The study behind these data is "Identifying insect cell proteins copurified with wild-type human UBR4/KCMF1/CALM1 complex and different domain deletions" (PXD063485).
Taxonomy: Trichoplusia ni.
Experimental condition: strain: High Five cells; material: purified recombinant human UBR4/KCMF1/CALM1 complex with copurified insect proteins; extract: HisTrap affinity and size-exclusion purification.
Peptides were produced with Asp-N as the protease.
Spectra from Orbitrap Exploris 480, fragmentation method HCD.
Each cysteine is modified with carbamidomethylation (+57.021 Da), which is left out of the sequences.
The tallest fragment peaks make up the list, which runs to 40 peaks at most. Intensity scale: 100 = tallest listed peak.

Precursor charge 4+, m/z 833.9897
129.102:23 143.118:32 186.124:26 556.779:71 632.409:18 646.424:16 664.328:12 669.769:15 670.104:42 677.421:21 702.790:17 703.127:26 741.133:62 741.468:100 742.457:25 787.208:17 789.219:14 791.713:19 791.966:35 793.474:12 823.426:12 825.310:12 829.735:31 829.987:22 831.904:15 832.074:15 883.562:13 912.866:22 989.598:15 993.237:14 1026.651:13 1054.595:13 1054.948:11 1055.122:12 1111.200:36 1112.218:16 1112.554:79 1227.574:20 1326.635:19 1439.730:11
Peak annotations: 1112.554 = y8, 556.779 = y8^2+, 1227.574 = y9, 1326.635 = y10, 1439.730 = y11, 1054.595 = y17^2+, 993.237 = y26^3+, 1054.948 = y28^3+, 677.421 = b14^2+, 883.562 = b18^2+, 669.769 = b20^3+, 702.790 = b21^3+, 1111.200 = b22^2+, 741.133 = b22^3+, 143.118 = a2, 829.735 = precursor-NH3^4+, 186.124 = int(GK), 703.127 = b21^3+ M+1, 741.468 = b22^3+ M+1, 829.987 = precursor-NH3^4+ M+1
Assignment: AVGKNKGLSKGGKKGVKKKIVDPFTRKDWY (90%)
Chemical formula: C153H254N44O39
Monoisotopic mass: 3331.9245 Da
Precursor mass error: +1.6 ppm
Protein's organism: Trichoplusia ni
Observed mass: 3331.930 Da
Order not fixed by the main ion series: A1-V2, G3-K4, N5-K13, G15-K18, P23-Y30